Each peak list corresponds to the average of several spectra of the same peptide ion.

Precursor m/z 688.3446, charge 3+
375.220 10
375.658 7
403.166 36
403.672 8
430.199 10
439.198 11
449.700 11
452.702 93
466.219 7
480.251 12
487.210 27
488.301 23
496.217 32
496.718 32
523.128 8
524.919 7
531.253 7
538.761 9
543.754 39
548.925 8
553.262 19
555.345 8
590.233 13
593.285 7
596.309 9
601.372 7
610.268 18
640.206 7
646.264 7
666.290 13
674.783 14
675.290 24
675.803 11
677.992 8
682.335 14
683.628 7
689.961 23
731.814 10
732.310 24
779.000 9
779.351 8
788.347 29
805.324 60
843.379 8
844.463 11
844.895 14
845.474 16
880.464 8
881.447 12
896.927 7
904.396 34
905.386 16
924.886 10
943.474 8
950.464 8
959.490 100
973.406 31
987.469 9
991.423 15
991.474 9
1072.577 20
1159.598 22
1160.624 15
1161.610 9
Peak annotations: 375.220 y3 | 488.301 y4 | 601.372 y5 | 844.463 y7 | 959.490 y8 | 480.251 y8^2+ | 1072.577 y9 | 1159.598 y10 | 590.233 b4 | 805.324 b7 | 403.166 b7^2+ | 904.396 b8 | 452.702 b8^2+ | 991.423 b9 | 496.217 b9^2+ | 610.268 b11^2+ | 674.783 b12^2+ | 731.814 b13^2+ | 788.347 b14^2+ | 844.895 b15^2+ | 973.406 b9-H2O | 487.210 b9-H2O^2+ | 543.754 b10-H2O^2+ | 779.351 b14-H2O^2+ | 682.335 precursor-H2O^3+ | 403.672 b7^2+ M+1 | 496.718 b9^2+ M+1 | 905.386 b8 M+1
Leading candidate: HWHETGGVSIDENILIDK
Match confidence: confident, 99%
Chemical formula: C91H139N25O30
Matched intensity: 66%
Backbone bonds with an ion: 10 of 17
Residues the ladder does not order: H1-E4, T5-G7, I16-K18

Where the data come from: Material from Zea mays was analysed. Fragmentation mode: CID.